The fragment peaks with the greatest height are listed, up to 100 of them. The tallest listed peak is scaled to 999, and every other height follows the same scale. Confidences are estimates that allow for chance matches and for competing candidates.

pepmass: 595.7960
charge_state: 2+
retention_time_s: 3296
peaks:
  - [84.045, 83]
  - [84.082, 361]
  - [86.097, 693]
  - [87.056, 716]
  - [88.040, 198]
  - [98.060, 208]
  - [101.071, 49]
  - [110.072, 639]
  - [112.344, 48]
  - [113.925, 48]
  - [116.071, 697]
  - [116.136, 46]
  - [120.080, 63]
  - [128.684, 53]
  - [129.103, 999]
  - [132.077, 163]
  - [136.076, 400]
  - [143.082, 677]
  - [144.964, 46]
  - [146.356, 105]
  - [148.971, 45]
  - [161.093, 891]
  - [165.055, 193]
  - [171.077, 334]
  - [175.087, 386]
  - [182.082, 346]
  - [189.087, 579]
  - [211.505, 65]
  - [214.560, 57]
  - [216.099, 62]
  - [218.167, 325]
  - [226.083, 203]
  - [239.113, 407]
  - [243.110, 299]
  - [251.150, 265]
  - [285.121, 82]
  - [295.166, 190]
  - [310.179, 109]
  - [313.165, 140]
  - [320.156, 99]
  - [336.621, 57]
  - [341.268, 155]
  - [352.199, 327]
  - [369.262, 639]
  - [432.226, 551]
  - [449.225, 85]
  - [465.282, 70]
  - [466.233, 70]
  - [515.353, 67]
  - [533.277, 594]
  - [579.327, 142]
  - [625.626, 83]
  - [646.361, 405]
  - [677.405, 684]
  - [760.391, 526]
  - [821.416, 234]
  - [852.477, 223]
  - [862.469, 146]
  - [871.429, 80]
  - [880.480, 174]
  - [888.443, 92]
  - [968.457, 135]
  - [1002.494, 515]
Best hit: STNQNLTHLY
Match probability: 0.99
Monoisotopic mass: 1189.5728 Da
Error: +3.9 ppm
Intensity explained: 47%
Backbone bonds with an ion: 8 of 9
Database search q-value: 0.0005
Protein match: NACHT, LRR and PYD domains-containing protein 3 (NLRP3, Q96P20)
Species: Homo sapiens
Order taken from the database: S1-T2
Ion assignments: 161.093 a2 | 87.056 imm(N) | 86.097 imm(L/I) | 110.072 imm(H) | 533.277 y4 | 189.087 b2 | 432.226 y3 | 760.391 y6 | 1002.494 y8 | 646.361 y5 | 136.076 imm(Y) | 182.082 y1 | 171.077 b2-H2O | 352.199 int(LTH) | 295.166 y2 | 888.443 y7 | 84.045 imm(Q-NH3) | 285.121 b3-H2O | 871.429 y7-NH3 | 465.282 int(LTHL) | 101.071 imm(Q)

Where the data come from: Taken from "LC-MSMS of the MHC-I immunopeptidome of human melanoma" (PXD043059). The biological material was derived from Homo sapiens. Sample details: extract: MHC class I immunoprecipitated peptides. The experiment did not involve protease digestion of the sample. The data come from orbitrap.